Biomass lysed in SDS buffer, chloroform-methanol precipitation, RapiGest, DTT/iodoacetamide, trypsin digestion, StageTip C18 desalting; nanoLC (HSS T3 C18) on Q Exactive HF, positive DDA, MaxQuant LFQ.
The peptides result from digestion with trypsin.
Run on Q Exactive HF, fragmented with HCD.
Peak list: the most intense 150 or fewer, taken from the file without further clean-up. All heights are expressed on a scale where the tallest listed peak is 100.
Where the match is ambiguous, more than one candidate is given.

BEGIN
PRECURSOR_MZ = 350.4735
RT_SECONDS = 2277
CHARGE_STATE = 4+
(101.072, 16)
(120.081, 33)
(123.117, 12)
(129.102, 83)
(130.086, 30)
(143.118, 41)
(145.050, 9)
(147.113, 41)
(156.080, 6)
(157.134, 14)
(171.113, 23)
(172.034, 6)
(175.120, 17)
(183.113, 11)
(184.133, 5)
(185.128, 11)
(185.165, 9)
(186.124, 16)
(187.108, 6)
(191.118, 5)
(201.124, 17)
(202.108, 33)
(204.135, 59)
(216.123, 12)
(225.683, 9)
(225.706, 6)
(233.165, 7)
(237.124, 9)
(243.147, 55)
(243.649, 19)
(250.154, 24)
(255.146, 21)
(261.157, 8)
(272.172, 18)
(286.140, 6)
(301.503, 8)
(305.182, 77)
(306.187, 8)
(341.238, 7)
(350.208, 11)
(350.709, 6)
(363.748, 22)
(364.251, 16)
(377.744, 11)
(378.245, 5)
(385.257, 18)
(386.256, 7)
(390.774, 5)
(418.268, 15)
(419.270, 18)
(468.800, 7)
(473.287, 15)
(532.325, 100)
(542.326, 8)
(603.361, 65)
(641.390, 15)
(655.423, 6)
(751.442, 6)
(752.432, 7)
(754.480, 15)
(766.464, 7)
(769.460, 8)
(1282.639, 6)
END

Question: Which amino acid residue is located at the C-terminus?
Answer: Lysine, K.

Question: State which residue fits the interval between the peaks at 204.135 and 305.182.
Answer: Peak-to-peak difference 101.047; matches threonine (T), residue mass 101.048.

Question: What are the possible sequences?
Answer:
  IKKGDLVQVITGK: 99%

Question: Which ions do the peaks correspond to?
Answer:
mz,ion
147.113,y1
204.135,y2
305.182,y3
418.268,y4
542.326,b5
655.423,b6
754.480,b7
377.744,b7(2+)
129.102,y1-H2O
130.086,y1-NH3
186.124,y2-H2O
187.108,y2-NH3
201.124,y4-NH3(2+)
286.140,GDL internal
101.072,imm Q
306.187,y3 13C
378.245,b7(2+) 13C

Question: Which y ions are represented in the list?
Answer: y1, y2, y3 and y4.

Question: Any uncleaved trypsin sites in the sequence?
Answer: Yes; the enzyme missed 2, after K2 and K3.

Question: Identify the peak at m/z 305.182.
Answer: The signal at m/z 305.182 corresponds to y3, namely the last 3 residues (TGK), charge 1+.